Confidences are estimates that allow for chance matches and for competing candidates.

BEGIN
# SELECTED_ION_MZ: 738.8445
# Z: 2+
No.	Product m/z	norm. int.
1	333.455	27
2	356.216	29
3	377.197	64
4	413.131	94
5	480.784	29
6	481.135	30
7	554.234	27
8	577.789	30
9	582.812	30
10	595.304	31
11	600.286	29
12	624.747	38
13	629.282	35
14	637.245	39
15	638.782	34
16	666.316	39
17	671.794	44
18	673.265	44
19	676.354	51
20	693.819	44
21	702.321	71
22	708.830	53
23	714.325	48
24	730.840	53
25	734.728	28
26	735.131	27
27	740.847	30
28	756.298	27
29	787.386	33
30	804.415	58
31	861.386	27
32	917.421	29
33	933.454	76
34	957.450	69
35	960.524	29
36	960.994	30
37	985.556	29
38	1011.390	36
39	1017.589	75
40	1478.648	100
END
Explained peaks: y3 (377.20); y5 (676.35); y6 (804.42); y7 (933.45); b6 (673.27); y6-NH3 (787.39)
Leading candidate: EADDLEQWITEK, probability 90%
PTMs: none | Calculated mass: 1475.6780 Da | Matched intensity: 19% | Bonds covered: 4 of 11 | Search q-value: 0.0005 | Source protein: Spectrin beta chain, erythrocytic (Sptb, P15508) | Position in protein: 1690-1701 | Residues whose order the peaks leave open: E1-L5, W8-I9, T10-K12

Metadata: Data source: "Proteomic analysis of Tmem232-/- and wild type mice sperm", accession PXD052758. Sample species: Mus musculus. Sample conditions: material: sperm from caudal epididymis; time: 8 weeks old; multiplexed genotypes: Tmem232 knockout and wild type. Proteins were proteolysed with trypsin. The peptides were measured on timsTOF Pro. Multiply charged fragments may be listed at their singly charged m/z, since the data were charge-deconvoluted.